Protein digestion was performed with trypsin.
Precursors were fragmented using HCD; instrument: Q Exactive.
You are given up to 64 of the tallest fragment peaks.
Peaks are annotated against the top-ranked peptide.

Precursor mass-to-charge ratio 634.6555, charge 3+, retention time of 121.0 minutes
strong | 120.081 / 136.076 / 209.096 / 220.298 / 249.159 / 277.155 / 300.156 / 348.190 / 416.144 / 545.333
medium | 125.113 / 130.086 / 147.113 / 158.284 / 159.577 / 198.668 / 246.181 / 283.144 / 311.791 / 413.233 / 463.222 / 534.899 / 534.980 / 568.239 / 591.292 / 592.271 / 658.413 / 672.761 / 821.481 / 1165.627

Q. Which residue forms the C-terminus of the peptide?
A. Lysine, symbol K.

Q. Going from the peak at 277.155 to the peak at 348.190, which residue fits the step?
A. The two peaks differ by 71.035; this matches alanine (A), residue mass 71.037.

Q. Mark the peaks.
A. F immonium (120.081), y1-NH3 (130.086), Y immonium (136.076), y1 (147.113), y2 (246.181), a2 (249.159), b2 (277.155), internal-IAD (300.156), b3 (348.190), internal-ADND (416.144), b4 (463.222), y5 (545.333), y6 (658.413), y7 (821.481)

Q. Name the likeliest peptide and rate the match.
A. YIADNDIEFYILDAVK, probability 99%

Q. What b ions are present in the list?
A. b2, b3 and b4.

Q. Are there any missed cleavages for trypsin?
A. None were missed.

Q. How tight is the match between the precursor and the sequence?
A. Theory gives m/z 634.6559; the error is then -0.6 ppm.

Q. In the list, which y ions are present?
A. y1, y2, y5, y6 and y7.